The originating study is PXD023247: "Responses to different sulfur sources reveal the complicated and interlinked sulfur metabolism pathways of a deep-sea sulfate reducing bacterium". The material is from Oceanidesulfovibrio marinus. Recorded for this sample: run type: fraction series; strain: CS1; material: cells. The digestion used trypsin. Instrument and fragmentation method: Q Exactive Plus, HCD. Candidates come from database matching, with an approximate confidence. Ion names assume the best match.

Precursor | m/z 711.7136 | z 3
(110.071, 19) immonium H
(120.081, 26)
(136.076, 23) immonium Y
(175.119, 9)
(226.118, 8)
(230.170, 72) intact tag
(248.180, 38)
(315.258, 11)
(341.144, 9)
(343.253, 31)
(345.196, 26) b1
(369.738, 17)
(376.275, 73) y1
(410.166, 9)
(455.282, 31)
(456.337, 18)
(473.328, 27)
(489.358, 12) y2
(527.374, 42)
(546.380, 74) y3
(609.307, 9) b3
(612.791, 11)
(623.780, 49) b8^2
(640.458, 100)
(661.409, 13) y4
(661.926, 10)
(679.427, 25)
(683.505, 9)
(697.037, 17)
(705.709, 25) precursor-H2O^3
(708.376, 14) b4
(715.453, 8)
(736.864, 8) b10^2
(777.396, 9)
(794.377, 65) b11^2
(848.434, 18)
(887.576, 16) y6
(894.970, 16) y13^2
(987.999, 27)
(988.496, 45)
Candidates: {"(tmt)-DTYVHTYDILDGIK(tmt) plus a sodium ion in place of a proton (+21.982 Da), site not determined": "highly likely"}
Source protein: Pyruvate:ferredoxin oxidoreductase (nifJ, A0ABX6NC80) | Taxon: Oceanidesulfovibrio marinus | Observed mass: 2132.119 Da